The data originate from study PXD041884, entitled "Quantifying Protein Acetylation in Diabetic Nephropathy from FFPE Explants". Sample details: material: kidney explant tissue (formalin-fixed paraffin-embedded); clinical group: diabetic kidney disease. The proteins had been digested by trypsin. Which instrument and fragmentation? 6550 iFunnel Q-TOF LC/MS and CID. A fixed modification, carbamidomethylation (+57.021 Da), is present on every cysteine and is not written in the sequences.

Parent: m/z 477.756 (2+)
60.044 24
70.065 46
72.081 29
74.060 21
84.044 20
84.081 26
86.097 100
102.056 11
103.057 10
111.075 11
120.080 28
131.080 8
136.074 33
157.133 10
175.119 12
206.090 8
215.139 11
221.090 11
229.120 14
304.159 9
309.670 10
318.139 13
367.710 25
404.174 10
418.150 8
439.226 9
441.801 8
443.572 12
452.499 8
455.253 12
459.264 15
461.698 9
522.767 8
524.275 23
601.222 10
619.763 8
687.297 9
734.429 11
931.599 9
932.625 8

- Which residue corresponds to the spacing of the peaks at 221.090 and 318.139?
  With a residue mass of 97.053, proline (P) matches the gap of 97.049.

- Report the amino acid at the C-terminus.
  Arginine, symbol R.

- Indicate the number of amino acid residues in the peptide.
  8 residues.

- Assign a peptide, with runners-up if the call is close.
  YGPIYSVR, 90%

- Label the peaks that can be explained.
  175.119 y1 | 524.275 y4 | 734.429 y6 | 367.710 y6 2+ | 221.090 b2 | 318.139 b3 | 60.044 Imm-S | 70.065 Imm-P | 72.081 Imm-V | 86.097 Imm-L/I | 136.074 Imm-Y

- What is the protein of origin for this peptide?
  Steroid 17-alpha-hydroxylase/17,20 lyase (CYP17A1, P05093), residues 60 to 67.